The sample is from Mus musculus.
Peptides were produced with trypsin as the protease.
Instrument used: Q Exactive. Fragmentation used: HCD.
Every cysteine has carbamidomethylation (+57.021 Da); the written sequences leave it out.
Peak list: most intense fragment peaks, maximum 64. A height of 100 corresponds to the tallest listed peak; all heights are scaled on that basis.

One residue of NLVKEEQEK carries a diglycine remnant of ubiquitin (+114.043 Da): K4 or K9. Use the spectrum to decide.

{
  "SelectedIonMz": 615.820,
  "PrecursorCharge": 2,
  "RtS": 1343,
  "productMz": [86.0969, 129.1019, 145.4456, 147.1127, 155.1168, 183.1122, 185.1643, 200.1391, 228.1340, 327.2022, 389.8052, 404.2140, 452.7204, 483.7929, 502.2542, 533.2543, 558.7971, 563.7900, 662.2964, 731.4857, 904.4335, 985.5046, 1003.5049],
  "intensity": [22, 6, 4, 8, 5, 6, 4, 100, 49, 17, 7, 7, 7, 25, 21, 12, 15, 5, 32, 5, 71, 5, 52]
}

site: K4 | peptide: NLVK[+114.0429]EEQEK. The site that agrees with y1+ at 147.1127, y4+ at 533.2543 and y5+ at 662.2964 is K4 and not K9.

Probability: 99%
Annotation: 147.11 (y1+) | 404.21 (y3+) | 533.25 (y4+) | 662.30 (y5+) | 904.43 (y6+) | 452.72 (y6++) | 1003.50 (y7+) | 502.25 (y7++) | 558.80 (y8++) | 228.13 (b2+) | 327.20 (b3+) | 129.10 (y1-H2O+) | 200.14 (a2+) | 86.10 (imm. L/I)